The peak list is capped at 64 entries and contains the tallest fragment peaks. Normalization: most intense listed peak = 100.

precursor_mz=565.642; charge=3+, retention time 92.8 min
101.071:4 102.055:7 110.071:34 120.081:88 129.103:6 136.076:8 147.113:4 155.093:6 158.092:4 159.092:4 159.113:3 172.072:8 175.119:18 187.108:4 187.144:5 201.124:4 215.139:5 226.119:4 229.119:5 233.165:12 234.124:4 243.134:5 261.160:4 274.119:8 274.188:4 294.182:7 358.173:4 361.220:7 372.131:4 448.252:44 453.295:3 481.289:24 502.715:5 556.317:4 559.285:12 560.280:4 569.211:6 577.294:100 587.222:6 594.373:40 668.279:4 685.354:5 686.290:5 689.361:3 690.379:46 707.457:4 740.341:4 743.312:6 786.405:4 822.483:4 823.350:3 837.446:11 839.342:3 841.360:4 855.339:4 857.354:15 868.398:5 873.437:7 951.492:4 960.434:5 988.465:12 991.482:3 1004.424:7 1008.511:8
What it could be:
1) NRPIIIDSTEYVFK: secure, 99%
Calculated mass: 1693.9039 Da
Explained intensity: 32%
Backbone bonds with an ion: 9 of 13
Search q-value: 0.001
Neutral mass: 1693.904 Da
Residues the ladder does not order: N1-I4, Y11-V12
Peak identities: 120.08 immonium F; 594.37 b5; 481.29 b4; 988.47 y8; 136.08 immonium Y; 873.44 y7; 102.06 immonium E; 294.18 y2; 129.10 y1-H2O; 685.35 y5; 147.11 y1; 822.48 b7; 707.46 b6; 556.32 y4; 786.41 y6; 453.30 a4

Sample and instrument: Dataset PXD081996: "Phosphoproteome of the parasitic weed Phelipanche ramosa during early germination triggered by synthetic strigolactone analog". Experimental condition: organism: Phelipanche ramosa; material: seeds. Cleavage enzyme: trypsin. Instrument: Orbitrap Exploris 240; fragmentation: HCD.